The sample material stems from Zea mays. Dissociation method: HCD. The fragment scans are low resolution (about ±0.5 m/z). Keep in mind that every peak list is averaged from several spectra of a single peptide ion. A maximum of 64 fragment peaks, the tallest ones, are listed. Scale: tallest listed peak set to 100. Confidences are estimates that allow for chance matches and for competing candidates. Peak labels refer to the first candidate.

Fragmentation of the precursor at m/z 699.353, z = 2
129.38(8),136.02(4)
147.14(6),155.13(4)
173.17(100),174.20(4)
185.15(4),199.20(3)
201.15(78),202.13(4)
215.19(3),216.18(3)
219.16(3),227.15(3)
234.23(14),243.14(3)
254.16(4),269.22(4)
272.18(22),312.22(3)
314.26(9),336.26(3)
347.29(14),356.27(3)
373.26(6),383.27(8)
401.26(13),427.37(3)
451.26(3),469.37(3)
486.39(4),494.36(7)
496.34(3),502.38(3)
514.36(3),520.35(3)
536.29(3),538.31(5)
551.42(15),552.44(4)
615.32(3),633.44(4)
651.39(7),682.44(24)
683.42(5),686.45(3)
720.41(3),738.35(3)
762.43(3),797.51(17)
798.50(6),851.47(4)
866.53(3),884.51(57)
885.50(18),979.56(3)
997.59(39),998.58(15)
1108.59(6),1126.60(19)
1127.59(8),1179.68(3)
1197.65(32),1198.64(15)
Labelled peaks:
y1: 147.14
a2: 173.17
b2: 201.15
y2: 234.23
b3-H2O: 254.16
b3: 272.18
y3: 347.29
a4: 373.26
b4-H2O: 383.27
b4: 401.26
a5: 486.39
y4: 494.36
b5-H2O: 496.34
b5: 514.36
y5: 551.42
y5 isotope: 552.44
y6: 682.44
y6 isotope: 683.42
y7: 797.51
y7 isotope: 798.50
y8-H2O: 866.53
y8: 884.51
y8 isotope: 885.50
y9-H2O: 979.56
y9: 997.59
y9 isotope: 998.58
y10-H2O: 1108.59
y10: 1126.60
y10 isotope: 1127.59
y11-H2O: 1179.68
y11: 1197.65
y11 isotope: 1198.64
ID: SLAELSDMGFLSK
Certainty: 0.99
Could also be: -
Mods: none; Molecular formula: C61H100N14O21S; Calculated monoisotopic mass: 1396.6908 Da; Explained intensity: 83%; Bond coverage: 11 of 12; Residues whose order the peaks leave open: S1-L2